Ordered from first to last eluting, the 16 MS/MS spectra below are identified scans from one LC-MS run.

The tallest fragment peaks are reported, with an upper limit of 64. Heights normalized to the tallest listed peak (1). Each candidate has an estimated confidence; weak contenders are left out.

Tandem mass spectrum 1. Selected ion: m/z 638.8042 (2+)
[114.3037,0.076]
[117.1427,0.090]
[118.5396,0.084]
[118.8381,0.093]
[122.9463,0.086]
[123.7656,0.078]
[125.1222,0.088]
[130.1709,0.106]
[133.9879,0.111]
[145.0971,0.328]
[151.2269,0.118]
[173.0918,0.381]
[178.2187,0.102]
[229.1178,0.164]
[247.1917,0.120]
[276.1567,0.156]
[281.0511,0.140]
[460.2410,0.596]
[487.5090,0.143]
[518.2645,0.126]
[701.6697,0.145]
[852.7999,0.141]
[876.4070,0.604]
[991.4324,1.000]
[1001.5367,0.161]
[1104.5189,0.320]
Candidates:
* ATLDSNTNPSEK	probable, 90%
Intensity explained: 64%
Cleavages seen: 5 of 11
Source protein: beta-N-acetylhexosaminidase (Fjoh_4819, A5FAE4)
Precursor neutral mass: 1275.594 Da
Order not fixed by the main ion series: A1-T2, S5-N8, P9-S10, E11-K12
Interpreted peaks:
m/z 991.4324: y9+
m/z 876.4070: y8+
m/z 460.2410: y4+
m/z 173.0918: b2+
m/z 145.0971: a2+
m/z 1104.5189: y10+
m/z 229.1178: internal LD
m/z 276.1567: y2+

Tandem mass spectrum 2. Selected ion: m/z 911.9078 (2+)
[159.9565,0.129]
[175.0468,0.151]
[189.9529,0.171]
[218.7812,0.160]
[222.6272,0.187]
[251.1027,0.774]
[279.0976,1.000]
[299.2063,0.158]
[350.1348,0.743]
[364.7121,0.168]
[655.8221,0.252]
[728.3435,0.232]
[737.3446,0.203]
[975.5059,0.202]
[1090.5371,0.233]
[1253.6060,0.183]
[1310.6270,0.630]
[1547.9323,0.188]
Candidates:
* DYAYGYDEEGKKQEK	probable, 90%
Intensity explained: 77%
Cleavages seen: 6 of 14
Source protein: Beta-lactamase (Fjoh_4219, A5FC48)
Precursor neutral mass: 1821.801 Da
Order not fixed by the main ion series: D1-Y2, E8-K15
Interpreted peaks:
m/z 279.0976: b2+
m/z 251.1027: a2+
m/z 350.1348: b3+
m/z 1310.6270: y11+
m/z 655.8221: y11++
m/z 1090.5371: y9+
m/z 728.3435: y12-H2O++
m/z 737.3446: y12++
m/z 975.5059: y8+
m/z 1253.6060: y10+

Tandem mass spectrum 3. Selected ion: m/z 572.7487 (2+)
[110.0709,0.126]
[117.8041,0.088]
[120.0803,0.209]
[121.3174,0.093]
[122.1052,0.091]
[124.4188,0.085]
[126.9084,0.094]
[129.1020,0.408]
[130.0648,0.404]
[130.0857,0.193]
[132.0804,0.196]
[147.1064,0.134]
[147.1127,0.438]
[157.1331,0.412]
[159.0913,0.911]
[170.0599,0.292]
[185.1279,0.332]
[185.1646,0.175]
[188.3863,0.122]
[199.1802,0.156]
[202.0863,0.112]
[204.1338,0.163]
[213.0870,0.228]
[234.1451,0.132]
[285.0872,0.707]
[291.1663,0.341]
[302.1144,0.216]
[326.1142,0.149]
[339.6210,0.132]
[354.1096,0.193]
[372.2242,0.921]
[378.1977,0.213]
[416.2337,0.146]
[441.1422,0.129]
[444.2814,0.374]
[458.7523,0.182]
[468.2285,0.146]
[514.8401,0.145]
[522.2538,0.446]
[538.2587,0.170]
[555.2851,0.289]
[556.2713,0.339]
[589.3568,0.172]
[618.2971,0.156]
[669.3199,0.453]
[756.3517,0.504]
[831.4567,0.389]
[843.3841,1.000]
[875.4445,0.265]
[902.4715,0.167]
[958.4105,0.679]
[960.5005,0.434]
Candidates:
* WDSSFSGSSGK	confident, 99%
Intensity explained: 41%
Cleavages seen: 9 of 10
Source protein: Peptidase S8/S53 domain-containing protein (Fjoh_4242, A5FC17)
Precursor neutral mass: 1143.483 Da
Order not fixed by the main ion series: S6-G7
Interpreted peaks:
m/z 843.3841: y9+
m/z 159.0913: imm(W)
m/z 958.4105: y10+
m/z 756.3517: y8+
m/z 669.3199: y7+
m/z 522.2538: y6+
m/z 147.1127: y1+
m/z 129.1020: y1-H2O+
m/z 291.1663: y3+
m/z 302.1144: b2+
m/z 378.1977: y4+
m/z 120.0803: imm(F)
m/z 130.0857: y1-NH3+
m/z 204.1338: y2+

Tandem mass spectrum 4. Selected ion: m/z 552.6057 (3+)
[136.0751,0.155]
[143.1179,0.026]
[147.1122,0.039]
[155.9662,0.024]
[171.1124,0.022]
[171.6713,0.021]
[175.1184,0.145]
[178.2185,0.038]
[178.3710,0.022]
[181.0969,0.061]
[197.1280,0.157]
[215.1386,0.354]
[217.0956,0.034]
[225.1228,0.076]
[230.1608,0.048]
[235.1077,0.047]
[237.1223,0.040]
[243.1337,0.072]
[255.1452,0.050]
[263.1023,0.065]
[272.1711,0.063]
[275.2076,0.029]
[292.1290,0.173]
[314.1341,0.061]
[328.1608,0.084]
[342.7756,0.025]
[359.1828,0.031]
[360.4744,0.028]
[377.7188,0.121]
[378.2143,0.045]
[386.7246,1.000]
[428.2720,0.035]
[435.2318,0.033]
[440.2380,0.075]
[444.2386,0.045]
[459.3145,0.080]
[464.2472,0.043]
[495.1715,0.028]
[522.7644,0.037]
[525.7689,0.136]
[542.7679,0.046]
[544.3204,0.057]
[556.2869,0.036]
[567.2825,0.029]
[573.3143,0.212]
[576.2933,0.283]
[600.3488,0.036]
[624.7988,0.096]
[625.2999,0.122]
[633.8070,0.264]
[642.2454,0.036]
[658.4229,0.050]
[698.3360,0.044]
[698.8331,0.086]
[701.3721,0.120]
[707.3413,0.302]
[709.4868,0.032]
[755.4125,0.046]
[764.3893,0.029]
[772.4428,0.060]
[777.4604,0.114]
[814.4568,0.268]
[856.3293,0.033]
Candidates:
* ELFDTYDPTDKRR	confident, 99%
Intensity explained: 63%
Cleavages seen: 8 of 12
Source protein: RagB/SusD domain protein (Fjoh_3250, A5FEV7)
Precursor neutral mass: 1654.795 Da
Order not fixed by the main ion series: E1-L2, P8-D10, K11-R12
Interpreted peaks:
m/z 386.7246: y6++
m/z 215.1386: a2+
m/z 707.3413: y11++
m/z 576.2933: y9++
m/z 633.8070: y10++
m/z 136.0751: imm(Y)
m/z 175.1184: y1+
m/z 525.7689: y8++
m/z 625.2999: y10-NH3++
m/z 377.7188: y6-H2O++
m/z 624.7988: y10-H2O++
m/z 698.8331: y11-NH3++
m/z 459.3145: y3+
m/z 225.1228: b2-H2O+
m/z 243.1337: b2+
m/z 263.1023: internal FD
m/z 314.1341: internal DPT
m/z 772.4428: y6+
m/z 230.1608: y3++
m/z 235.1077: internal FD-CO
m/z 755.4125: y6-NH3+
m/z 378.2143: y6-NH3++
m/z 444.2386: y7++
m/z 698.3360: y11-H2O++
m/z 435.2318: y7-H2O++
m/z 567.2825: y9-H2O++
m/z 495.1715: internal DTYD

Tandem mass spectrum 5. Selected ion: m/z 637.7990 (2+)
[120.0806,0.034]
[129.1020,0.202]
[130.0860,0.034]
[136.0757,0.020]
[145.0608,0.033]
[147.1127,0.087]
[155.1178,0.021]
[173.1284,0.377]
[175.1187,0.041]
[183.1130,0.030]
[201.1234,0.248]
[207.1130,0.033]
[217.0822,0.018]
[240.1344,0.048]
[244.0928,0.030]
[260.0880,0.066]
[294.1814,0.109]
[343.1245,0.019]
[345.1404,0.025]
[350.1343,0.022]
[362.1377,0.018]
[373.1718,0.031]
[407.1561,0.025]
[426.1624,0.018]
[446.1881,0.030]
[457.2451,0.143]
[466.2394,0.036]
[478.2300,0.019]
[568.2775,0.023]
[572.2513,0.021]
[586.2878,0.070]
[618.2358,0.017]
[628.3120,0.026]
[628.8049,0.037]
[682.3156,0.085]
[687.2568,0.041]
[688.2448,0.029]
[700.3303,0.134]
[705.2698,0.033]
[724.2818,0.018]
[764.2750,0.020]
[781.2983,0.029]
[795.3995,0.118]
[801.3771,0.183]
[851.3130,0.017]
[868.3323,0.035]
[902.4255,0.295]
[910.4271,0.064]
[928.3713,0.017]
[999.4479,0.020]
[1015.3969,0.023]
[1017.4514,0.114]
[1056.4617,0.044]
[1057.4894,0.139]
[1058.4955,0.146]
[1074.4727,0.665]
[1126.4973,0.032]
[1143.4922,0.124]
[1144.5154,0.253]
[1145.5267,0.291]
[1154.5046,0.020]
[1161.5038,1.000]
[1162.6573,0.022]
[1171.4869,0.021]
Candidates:
* ISGDTTNEYFK	confident, 99%
Intensity explained: 72%
Cleavages seen: 10 of 10
Source protein: Regulator of chromosome condensation, RCC1 (Fjoh_1189, A5FKP6)
Precursor neutral mass: 1273.583 Da
Order not fixed by the main ion series: none
Interpreted peaks:
m/z 1161.5038: y10+
m/z 1074.4727: y9+
m/z 173.1284: a2+
m/z 902.4255: y7+
m/z 201.1234: b2+
m/z 129.1020: y1-H2O+
m/z 801.3771: y6+
m/z 457.2451: y3+
m/z 700.3303: y5+
m/z 1143.4922: y10-H2O+
m/z 1017.4514: y8+
m/z 294.1814: y2+
m/z 147.1127: y1+
m/z 682.3156: y5-H2O+
m/z 586.2878: y4+
m/z 260.0880: internal SGD
m/z 240.1344: b3-H2O+
m/z 1056.4617: y9-H2O+
m/z 120.0806: imm(F)
m/z 130.0860: y1-NH3+
m/z 145.0608: internal SG
m/z 373.1718: b4+
m/z 244.0928: internal NE
m/z 446.1881: internal TTNE
m/z 183.1130: b2-H2O+
m/z 407.1561: internal NEY
m/z 345.1404: internal TNE
m/z 568.2775: y4-H2O+
m/z 572.2513: y10-H2O++
m/z 999.4479: y8-H2O+
m/z 136.0757: imm(Y)
m/z 217.0822: internal DT

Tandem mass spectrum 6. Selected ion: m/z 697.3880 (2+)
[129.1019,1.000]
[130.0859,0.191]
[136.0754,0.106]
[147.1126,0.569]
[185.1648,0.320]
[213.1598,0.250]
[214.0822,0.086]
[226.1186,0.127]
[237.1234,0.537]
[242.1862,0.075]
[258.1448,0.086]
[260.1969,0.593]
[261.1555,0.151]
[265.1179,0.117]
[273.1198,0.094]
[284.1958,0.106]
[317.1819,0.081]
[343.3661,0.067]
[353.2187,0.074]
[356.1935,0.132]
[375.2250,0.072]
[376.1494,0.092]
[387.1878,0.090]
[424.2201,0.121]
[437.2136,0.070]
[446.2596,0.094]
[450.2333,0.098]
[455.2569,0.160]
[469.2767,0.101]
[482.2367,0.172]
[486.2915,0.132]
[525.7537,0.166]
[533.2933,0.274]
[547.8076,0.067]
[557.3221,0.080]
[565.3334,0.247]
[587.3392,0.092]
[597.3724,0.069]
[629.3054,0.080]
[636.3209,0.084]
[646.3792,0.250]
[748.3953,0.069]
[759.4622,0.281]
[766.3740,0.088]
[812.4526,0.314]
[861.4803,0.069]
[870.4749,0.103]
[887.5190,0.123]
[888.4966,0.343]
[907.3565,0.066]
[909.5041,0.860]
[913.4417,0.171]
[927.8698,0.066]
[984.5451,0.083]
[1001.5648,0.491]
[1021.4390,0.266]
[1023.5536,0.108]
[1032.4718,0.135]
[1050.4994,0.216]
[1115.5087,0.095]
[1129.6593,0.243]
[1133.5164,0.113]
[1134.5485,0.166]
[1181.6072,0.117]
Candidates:
* TYKNQLLSADIK	confident, 99%
Intensity explained: 49%
Cleavages seen: 10 of 11
Source protein: Uncharacterized protein (Fjoh_2067, A5FI73)
Precursor neutral mass: 1392.761 Da
Order not fixed by the main ion series: T1-Y2
Interpreted peaks:
m/z 129.1019: y1-H2O+
m/z 260.1969: y2+
m/z 147.1126: y1+
m/z 237.1234: a2+
m/z 1001.5648: y9+
m/z 759.4622: y7+
m/z 533.2933: y5+
m/z 646.3792: y6+
m/z 565.3334: y10++
m/z 1129.6593: y10+
m/z 130.0859: y1-NH3+
m/z 356.1935: internal NQL
m/z 887.5190: y8+
m/z 265.1179: b2+
m/z 136.0754: imm(Y)
m/z 469.2767: internal NQLL
m/z 446.2596: y4+
m/z 387.1878: internal LSAD
m/z 984.5451: y9-NH3+
m/z 242.1862: y2-H2O+
m/z 375.2250: y3+
m/z 861.4803: b7+
m/z 748.3953: b6+
Probably co-isolated: LVASNPPQTPEIK (2+), giving b2+ 213.1598, b3+ 284.1958, y4+ 486.2915, y5+ 587.3392, y7+ 812.4526, y8+ 909.5041, y9+ 1023.5536

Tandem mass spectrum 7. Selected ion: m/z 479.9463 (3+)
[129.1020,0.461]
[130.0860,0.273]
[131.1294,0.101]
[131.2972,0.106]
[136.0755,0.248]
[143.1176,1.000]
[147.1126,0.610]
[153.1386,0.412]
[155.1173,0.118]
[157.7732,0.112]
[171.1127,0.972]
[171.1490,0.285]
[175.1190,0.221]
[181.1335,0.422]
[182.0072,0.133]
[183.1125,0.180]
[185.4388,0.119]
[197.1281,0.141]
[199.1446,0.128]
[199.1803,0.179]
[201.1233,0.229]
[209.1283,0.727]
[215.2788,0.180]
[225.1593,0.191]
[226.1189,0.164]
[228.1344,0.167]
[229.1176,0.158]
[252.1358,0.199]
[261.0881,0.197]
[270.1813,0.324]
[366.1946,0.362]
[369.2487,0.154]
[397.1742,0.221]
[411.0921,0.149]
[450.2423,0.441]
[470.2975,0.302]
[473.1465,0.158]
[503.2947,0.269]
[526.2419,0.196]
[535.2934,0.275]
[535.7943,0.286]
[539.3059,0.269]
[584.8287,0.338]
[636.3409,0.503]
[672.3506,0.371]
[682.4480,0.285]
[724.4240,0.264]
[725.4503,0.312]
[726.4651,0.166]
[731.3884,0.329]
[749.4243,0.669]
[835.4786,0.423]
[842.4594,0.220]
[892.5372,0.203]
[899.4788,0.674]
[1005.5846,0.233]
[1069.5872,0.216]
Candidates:
* VAVVGLGGLGHM[Oxidation]AIK	confident, 99%
Intensity explained: 45%
Cleavages seen: 7 of 14
Source protein: Alcohol dehydrogenase GroES domain protein (Fjoh_3293, A5FER6)
Precursor neutral mass: 1436.817 Da
Order not fixed by the main ion series: V1-A2, G5-L6, G8-L9, G10-I14
Interpreted peaks:
m/z 143.1176: a2+
m/z 171.1127: b2+
m/z 899.4788: y9+
m/z 147.1126: y1+
m/z 129.1020: y1-H2O+
m/z 450.2423: y9++
m/z 835.4786: y9-CH4SO+
m/z 672.3506: y6+
m/z 584.8287: y12++
m/z 270.1813: b3+
m/z 535.7943: y11++ isotope
m/z 535.2934: y11++
m/z 130.0860: y1-NH3+
m/z 503.2947: y11-CH4SO++
m/z 1005.5846: y11-CH4SO+
m/z 842.4594: y8+
m/z 1069.5872: y11+
m/z 228.1344: internal GLG
m/z 369.2487: b4+

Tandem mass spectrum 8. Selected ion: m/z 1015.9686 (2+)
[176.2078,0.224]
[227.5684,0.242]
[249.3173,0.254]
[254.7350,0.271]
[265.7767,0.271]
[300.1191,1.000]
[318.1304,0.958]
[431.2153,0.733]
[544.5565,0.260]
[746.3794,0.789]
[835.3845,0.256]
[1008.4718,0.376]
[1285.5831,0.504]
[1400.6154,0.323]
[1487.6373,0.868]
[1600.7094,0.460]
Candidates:
* TSEIISDNYFDSRPDGSK	probable, 90%
Intensity explained: 77%
Cleavages seen: 6 of 17
Source protein: Pyridoxine/pyridoxamine 5'-phosphate oxidase (pdxH, A5FB76)
Precursor neutral mass: 2029.923 Da
Order not fixed by the main ion series: T1-E3, D7-Y9, F10-D11, S12-K18
Interpreted peaks:
m/z 300.1191: b3-H2O+
m/z 318.1304: b3+
m/z 1487.6373: y13+
m/z 746.3794: y7+
m/z 431.2153: b4+
m/z 1285.5831: b11+
m/z 1600.7094: y14+
m/z 1008.4718: y9+
m/z 1400.6154: y12+

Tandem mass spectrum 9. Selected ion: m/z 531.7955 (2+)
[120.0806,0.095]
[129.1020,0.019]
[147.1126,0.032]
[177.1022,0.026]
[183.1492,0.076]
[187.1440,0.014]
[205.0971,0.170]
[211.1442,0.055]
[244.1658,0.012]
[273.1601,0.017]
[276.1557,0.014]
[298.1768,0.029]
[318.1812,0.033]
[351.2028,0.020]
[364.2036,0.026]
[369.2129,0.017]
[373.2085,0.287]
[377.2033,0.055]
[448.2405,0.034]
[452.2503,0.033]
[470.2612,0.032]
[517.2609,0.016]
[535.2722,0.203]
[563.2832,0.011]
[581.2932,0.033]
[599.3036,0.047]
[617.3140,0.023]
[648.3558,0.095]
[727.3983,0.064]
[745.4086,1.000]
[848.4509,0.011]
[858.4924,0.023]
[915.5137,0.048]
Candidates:
* FGIPLSATEK	confident, 99%
Intensity explained: 93%
Cleavages seen: 9 of 9
Source protein: Cytochrome-c peroxidase (Fjoh_5007, A5F9V9)
Precursor neutral mass: 1061.576 Da
Order not fixed by the main ion series: none
Interpreted peaks:
m/z 745.4086: y7+
m/z 373.2085: y7++
m/z 535.2722: y5+
m/z 205.0971: b2+
m/z 120.0806: imm(F)
m/z 648.3558: y6+
m/z 183.1492: internal IP-CO
m/z 727.3983: y7-H2O+
m/z 377.2033: y3+
m/z 211.1442: internal IP
m/z 915.5137: y9+
m/z 599.3036: internal PLSATE
m/z 448.2405: y4+
m/z 318.1812: b3+
m/z 147.1126: y1+
m/z 470.2612: internal PLSAT
m/z 298.1768: internal PLS
m/z 364.2036: y7-H2O++
m/z 177.1022: a2+
m/z 858.4924: y8+
m/z 129.1020: y1-H2O+
m/z 369.2129: internal PLSA
m/z 517.2609: y5-H2O+
m/z 276.1557: y2+

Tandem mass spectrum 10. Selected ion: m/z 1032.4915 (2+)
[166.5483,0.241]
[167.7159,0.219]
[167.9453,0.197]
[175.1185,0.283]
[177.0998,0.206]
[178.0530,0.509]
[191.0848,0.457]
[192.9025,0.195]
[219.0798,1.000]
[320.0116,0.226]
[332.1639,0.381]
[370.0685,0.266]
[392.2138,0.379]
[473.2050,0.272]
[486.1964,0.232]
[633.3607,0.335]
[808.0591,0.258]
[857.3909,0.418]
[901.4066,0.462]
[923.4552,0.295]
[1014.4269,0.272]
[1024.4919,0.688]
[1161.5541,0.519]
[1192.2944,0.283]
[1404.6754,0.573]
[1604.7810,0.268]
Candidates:
* SMIEAGASGVHFEDQLSSAK	probable, 90%
Intensity explained: 49%
Cleavages seen: 7 of 19
Source protein: Isocitrate lyase (Fjoh_1739, A5FJ46)
Precursor neutral mass: 2062.968 Da
Order not fixed by the main ion series: S1-M2, E4-A7, S8-V10, F12-D14, Q15-L16, S17-K20
Interpreted peaks:
m/z 219.0798: b2+
m/z 1024.4919: y9+
m/z 1404.6754: y13+
m/z 1161.5541: y10+
m/z 191.0848: a2+
m/z 332.1639: b3+
m/z 392.2138: y4+
m/z 633.3607: y6+
m/z 923.4552: y18++

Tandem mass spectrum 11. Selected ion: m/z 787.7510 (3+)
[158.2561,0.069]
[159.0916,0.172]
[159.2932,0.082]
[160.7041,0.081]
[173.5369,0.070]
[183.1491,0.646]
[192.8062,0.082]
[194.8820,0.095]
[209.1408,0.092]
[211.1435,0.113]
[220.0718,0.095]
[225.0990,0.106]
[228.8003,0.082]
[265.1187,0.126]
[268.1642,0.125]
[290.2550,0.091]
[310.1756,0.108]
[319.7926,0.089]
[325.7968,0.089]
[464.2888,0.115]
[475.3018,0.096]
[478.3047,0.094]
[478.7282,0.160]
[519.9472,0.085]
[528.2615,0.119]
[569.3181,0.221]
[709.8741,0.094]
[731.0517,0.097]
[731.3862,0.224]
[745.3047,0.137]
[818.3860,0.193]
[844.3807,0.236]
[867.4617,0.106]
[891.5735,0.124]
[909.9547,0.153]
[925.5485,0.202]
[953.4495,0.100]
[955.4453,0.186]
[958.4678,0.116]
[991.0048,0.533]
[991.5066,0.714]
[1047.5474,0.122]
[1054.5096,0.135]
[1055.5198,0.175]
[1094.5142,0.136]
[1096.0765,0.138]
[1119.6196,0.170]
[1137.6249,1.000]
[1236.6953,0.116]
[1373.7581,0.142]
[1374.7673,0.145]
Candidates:
* GLPISC[Carbamidomethyl]FNVHVPDKIEGITHK	probable, 90%
Intensity explained: 45%
Cleavages seen: 7 of 20
Source protein: Ribonucleoside-diphosphate reductase, alpha chain (Fjoh_4065, A5FCJ4)
Precursor neutral mass: 2360.231 Da
Order not fixed by the main ion series: G1-L2, S5-V9, P12-D13, K14-K21
Interpreted peaks:
m/z 1137.6249: y10+
m/z 991.5066: y17++ isotope
m/z 991.0048: y17++
m/z 731.3862: y19+++ isotope
m/z 569.3181: y10++
m/z 925.5485: y8+
m/z 1119.6196: y10-H2O+
m/z 1374.7673: y12+ isotope
m/z 1373.7581: y12+
m/z 1096.0765: y19++
m/z 268.1642: b3+
m/z 1047.5474: y18++
m/z 1236.6953: y11+
m/z 731.0517: y19+++

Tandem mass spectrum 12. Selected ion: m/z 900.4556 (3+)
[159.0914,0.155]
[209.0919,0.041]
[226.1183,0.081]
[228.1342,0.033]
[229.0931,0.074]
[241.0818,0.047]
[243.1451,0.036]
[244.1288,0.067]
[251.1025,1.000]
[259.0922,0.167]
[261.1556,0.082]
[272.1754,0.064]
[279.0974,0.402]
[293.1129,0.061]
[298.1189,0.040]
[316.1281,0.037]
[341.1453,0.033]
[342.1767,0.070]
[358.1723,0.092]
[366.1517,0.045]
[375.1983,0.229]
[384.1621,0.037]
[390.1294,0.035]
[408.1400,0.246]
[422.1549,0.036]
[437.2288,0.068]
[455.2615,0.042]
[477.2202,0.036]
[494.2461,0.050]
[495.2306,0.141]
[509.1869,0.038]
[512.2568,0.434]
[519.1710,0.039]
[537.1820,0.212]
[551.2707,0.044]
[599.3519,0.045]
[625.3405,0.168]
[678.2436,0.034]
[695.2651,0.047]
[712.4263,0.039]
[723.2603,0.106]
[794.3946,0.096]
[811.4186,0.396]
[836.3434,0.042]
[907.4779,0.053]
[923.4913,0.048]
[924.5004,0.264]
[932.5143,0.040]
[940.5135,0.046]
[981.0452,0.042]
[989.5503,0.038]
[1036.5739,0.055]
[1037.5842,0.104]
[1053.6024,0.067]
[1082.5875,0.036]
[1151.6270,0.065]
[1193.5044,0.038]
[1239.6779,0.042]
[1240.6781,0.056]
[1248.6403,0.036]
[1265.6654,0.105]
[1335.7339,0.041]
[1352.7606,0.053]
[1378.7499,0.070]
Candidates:
* DYEEWLDKNKLNNLIWIHNNK	confident, 99%
Intensity explained: 86%
Cleavages seen: 16 of 20
Source protein: Candidate alpha amylase Glycoside hydrolase family 13 (Fjoh_1948, A5FII4)
Precursor neutral mass: 2698.345 Da
Order not fixed by the main ion series: D1-Y2, D7-N9, N20-K21
Interpreted peaks:
m/z 251.1025: a2+
m/z 512.2568: y4+
m/z 279.0974: b2+
m/z 811.4186: y6+
m/z 924.5004: y7+
m/z 408.1400: b3+
m/z 375.1983: y3+
m/z 537.1820: b4+
m/z 625.3405: y5+
m/z 259.0922: internal EE
m/z 159.0914: imm(W)
m/z 495.2306: y4-NH3+
m/z 723.2603: b5+
m/z 1265.6654: y10+
m/z 1037.5842: y8+
m/z 794.3946: y6-NH3+
m/z 358.1723: y3-NH3+
m/z 261.1556: y2+
m/z 229.0931: internal NN
m/z 1378.7499: y11+
m/z 342.1767: internal LNN
m/z 437.2288: internal WIH
m/z 244.1288: y2-NH3+
m/z 1151.6270: y9+
m/z 293.1129: internal YE
m/z 907.4779: y7-NH3+
m/z 494.2461: y4-H2O+
m/z 695.2651: a5+
m/z 241.0818: internal EE-H2O
m/z 366.1517: internal HNN
m/z 551.2707: internal WIHN
m/z 455.2615: internal LNNL
m/z 836.3434: b6+
m/z 298.1189: internal EW-H2O
m/z 932.5143: y15++
m/z 519.1710: b4-H2O+
m/z 509.1869: a4+
m/z 1193.5044: b9+
m/z 316.1281: internal EW
m/z 422.1549: internal YEE
m/z 243.1451: y2-H2O+
m/z 1248.6403: y10-NH3+
m/z 390.1294: b3-H2O+
m/z 228.1342: internal LN

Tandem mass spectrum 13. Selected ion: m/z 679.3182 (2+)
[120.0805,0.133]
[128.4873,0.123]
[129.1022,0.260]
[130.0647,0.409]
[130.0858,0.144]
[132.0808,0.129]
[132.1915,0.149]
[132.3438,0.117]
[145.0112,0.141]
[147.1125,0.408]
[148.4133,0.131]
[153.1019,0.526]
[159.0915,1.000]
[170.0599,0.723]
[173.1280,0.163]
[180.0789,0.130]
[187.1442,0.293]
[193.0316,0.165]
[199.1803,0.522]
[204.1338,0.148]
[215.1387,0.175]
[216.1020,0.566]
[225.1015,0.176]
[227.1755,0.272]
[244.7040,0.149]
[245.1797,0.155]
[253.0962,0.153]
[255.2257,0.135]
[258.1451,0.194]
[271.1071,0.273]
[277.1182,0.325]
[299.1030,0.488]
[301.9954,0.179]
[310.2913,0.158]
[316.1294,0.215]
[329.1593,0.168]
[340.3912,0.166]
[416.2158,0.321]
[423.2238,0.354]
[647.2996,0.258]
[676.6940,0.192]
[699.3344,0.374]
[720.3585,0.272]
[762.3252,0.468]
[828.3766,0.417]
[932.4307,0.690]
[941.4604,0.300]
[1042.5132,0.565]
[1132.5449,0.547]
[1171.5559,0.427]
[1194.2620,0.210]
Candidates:
* WETIEFEFEK	confident, 99%
Intensity explained: 32%
Cleavages seen: 7 of 9
Source protein: Candidate beta-1,3-glucanase Glycoside hydrolase family 16 (Fjoh_4177, A5FC91)
Precursor neutral mass: 1356.622 Da
Order not fixed by the main ion series: F6-E7, F8-E9
Interpreted peaks:
m/z 159.0915: imm(W)
m/z 1042.5132: y8+
m/z 1171.5559: y9+
m/z 828.3766: y6+
m/z 147.1125: y1+
m/z 699.3344: y5+
m/z 423.2238: y3+
m/z 941.4604: y7+
m/z 129.1022: y1-H2O+
m/z 316.1294: b2+
m/z 258.1451: y2-H2O+
m/z 130.0858: y1-NH3+
m/z 120.0805: imm(F)
Probably co-isolated: LISLGIDSGSPDGK (2+), giving y2+ 204.1338, b2+ 227.1755, y4+ 416.2158, y7+ 647.2996, y8+ 762.3252, y10+ 932.4307, y12+ 1132.5449

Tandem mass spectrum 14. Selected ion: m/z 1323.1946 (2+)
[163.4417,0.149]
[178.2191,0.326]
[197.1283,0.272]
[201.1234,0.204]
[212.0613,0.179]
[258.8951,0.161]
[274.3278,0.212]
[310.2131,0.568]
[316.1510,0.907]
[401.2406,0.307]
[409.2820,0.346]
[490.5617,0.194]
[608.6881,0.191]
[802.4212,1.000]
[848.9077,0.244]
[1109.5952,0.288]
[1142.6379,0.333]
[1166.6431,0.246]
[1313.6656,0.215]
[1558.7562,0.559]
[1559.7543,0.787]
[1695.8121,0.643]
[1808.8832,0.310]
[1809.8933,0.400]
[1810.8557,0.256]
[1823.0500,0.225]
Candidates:
* SLDIPVLVLHGEDDQIVPYAQAPR	probable, 90%
Intensity explained: 66%
Cleavages seen: 7 of 23
Source protein: Alpha/beta hydrolase fold protein (Fjoh_4179, A5FC76)
Precursor neutral mass: 2644.375 Da
Order not fixed by the main ion series: S1-L2, I4-V8, G11-D14, Q15-V17, P18-R24
Interpreted peaks:
m/z 802.4212: y7+
m/z 316.1510: b3+
m/z 1559.7543: y14+ isotope
m/z 1695.8121: y15+
m/z 310.2131: internal IPV
m/z 1558.7562: y14+
m/z 1809.8933: y16+ isotope
m/z 409.2820: internal PVLV
m/z 1142.6379: y10+
m/z 1808.8832: y16+
m/z 197.1283: internal PV
m/z 201.1234: b2+

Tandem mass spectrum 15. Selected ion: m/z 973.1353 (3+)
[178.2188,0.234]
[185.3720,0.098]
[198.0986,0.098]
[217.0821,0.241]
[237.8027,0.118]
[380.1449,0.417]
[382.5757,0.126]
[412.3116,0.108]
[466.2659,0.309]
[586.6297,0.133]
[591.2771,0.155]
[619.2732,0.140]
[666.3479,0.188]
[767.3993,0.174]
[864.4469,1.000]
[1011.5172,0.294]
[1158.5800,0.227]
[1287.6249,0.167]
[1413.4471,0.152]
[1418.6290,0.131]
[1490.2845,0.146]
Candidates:
* TDYLGGYQYKDNVLEFFPTAEGYVK	probable, 90%
Intensity explained: 71%
Cleavages seen: 10 of 24
Source protein: YD repeat-containing protein (Fjoh_3729, A5FDH8)
Precursor neutral mass: 2916.384 Da
Order not fixed by the main ion series: T1-D2, L4-N12, V13-L14, A20-E21, G22-K25
Interpreted peaks:
m/z 864.4469: y8+
m/z 380.1449: b3+
m/z 466.2659: y4+
m/z 1011.5172: y9+
m/z 217.0821: b2+
m/z 1158.5800: y10+
m/z 666.3479: y6+
m/z 767.3993: y7+
m/z 1287.6249: y11+
m/z 619.2732: internal PTAEGY
m/z 1418.6290: b12+

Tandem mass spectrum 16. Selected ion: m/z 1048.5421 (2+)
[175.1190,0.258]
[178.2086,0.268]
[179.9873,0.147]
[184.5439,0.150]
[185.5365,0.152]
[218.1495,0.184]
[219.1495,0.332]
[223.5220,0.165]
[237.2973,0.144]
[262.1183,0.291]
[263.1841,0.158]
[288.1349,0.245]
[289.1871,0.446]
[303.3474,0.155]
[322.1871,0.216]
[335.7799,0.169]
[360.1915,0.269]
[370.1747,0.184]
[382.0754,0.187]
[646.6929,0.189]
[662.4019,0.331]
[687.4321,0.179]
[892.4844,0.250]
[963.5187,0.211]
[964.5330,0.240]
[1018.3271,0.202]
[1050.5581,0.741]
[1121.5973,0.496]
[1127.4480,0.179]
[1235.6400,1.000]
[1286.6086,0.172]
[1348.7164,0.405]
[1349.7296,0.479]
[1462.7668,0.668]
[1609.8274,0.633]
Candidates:
* AATGSVFNLNASATENLIFR	confident, 99%
Intensity explained: 59%
Cleavages seen: 11 of 19
Source protein: Cell wall anchor protein (Fjoh_3297, A5FEQ4)
Precursor neutral mass: 2095.070 Da
Order not fixed by the main ion series: A1-V6, T14-E15, N16-I18
Interpreted peaks:
m/z 1235.6400: y11+
m/z 1050.5581: y9+
m/z 1462.7668: y13+
m/z 1609.8274: y14+
m/z 1121.5973: y10+
m/z 1349.7296: y12+ isotope
m/z 1348.7164: y12+
m/z 662.4019: y5+
m/z 262.1183: internal FN
m/z 175.1190: y1+
m/z 892.4844: y7+
m/z 322.1871: y2+
m/z 963.5187: y8+
m/z 370.1747: b5-H2O+

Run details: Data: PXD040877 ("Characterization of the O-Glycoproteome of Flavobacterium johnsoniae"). Origin (species): Flavobacterium johnsoniae UW101. Sample details: strain: UW101; extract: SDS-PAGE gel bands, trypsin digest. Digestion: trypsin. Mass spectrometer: Orbitrap Fusion Lumos.